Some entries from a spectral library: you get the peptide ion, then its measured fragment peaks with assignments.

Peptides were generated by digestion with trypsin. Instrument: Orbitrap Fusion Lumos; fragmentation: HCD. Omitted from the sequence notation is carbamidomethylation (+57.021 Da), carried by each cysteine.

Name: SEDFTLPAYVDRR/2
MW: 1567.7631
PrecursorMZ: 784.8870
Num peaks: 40
175.118 30 y_1
178.266 53
217.081 10 b_2
219.148 22
247.143 11
248.159 10
304.164 9
313.209 8 y_2-H2O
331.219 65 y_2
332.108 36 b_3
386.202 9
438.737 33 y_7++
495.279 8 y_8++
546.254 23 int. PAYVD
562.213 21 b_5-H2O
580.224 13 b_5
619.336 100 y_10++
675.298 12 b_6-H2O
676.850 25 y_11++
702.354 12 int. PAYVDR
763.371 8
775.878 15 precursor-H2O++
780.392 8
816.433 9
858.456 16 y_7-H2O
859.442 59 y_7-NH3
876.467 44 y_7
968.949 8
972.525 8 y_8-NH3
976.485 8
982.454 14
1040.490 8
1053.491 13
1073.570 11 y_9-NH3
1083.577 47
1154.620 9
1167.536 41
1322.641 12
1323.625 23
1412.667 11
ID confidence: 99%

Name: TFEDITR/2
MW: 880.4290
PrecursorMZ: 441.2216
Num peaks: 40
101.071 5
110.071 3
120.080 20 imm. F
129.102 6
130.086 2
136.075 25
147.112 6
175.118 11 y_1
176.107 2
177.102 5
178.268 7
201.123 5 int. DI-CO
203.118 3
221.128 100 a_2
229.118 5 int. DI
248.160 9
249.123 16 b_2
249.159 23
259.139 4 y_2-NH3
267.108 2
276.166 6 y_2
277.118 3 int. FE
277.154 3
293.112 5
360.157 3 b_3-H2O
379.200 11
389.250 17 y_3
392.180 4
478.268 7
504.276 28 y_4
519.255 3
589.300 7
605.303 2
607.310 24
615.307 9 y_5-H2O
616.301 2
633.318 81 y_5
672.299 2
770.372 21
780.385 11 y_6
ID confidence: 99%